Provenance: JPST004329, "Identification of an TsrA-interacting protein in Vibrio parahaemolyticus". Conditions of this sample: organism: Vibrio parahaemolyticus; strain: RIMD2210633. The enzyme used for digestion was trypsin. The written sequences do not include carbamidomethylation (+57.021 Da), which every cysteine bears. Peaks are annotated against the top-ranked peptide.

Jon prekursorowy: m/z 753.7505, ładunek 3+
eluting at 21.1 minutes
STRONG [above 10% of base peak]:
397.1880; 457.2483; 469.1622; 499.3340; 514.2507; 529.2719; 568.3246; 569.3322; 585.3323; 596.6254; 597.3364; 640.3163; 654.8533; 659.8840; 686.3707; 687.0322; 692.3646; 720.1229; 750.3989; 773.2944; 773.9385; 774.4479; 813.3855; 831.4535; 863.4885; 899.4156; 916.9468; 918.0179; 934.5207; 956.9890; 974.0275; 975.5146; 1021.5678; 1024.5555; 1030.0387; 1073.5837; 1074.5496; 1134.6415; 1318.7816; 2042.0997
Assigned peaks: y_7 = 750.3989, y_8 = 863.4885, y_9 = 934.5207, y_10 = 1021.5678, y_11 = 1134.6415, y_13 = 1318.7816, y_13²⁺ = 659.8840, y_15²⁺ = 773.9385, y_16²⁺ = 831.4535, y_19²⁺ = 974.0275, y_21²⁺ = 1073.5837
Likeliest peptide: IAQDGIDVEALISALSGETKTK (0.90)
PTMs: none; Calculated mass: 2258.2006 Da; Mass error: +12.9 ppm; Intensity explained: 37%; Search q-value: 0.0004; Observed mass: 2258.230 Da; Residues the ladder does not order: A2-Q3, D4-I6, V8-E9, A10-L11, S16-K22